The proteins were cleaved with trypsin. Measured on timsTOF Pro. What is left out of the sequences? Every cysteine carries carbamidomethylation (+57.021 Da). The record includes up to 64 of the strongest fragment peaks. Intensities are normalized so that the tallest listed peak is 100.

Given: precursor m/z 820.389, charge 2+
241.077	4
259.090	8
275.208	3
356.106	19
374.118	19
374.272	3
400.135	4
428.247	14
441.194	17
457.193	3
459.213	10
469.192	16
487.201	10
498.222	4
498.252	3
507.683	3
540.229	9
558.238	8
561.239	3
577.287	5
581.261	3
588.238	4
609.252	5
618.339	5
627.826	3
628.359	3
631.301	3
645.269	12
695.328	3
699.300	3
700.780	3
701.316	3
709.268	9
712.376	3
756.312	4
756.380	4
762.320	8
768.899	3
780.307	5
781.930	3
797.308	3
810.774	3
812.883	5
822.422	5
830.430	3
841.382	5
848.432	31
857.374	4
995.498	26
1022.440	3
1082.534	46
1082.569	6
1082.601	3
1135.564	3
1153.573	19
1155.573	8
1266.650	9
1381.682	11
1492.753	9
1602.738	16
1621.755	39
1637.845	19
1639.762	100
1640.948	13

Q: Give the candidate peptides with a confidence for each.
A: EEDLASFTEEDVKK (almost certain, 99%)

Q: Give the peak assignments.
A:
1639.76 → parent
1082.53 → y9
848.43 → y7
995.50 → y8
356.11 → b3-18
374.12 → b3
1153.57 → y10
469.19 → b4-18
645.27 → b6
1381.68 → y12
487.20 → b4
540.23 → b5-18
1266.65 → y11
259.09 → b2
558.24 → b5
618.34 → y5
577.29 → y10^2
830.43 → y7-18
374.27 → y3
1135.56 → y10-18
498.25 → y8^2
275.21 → y2
1022.44 → b9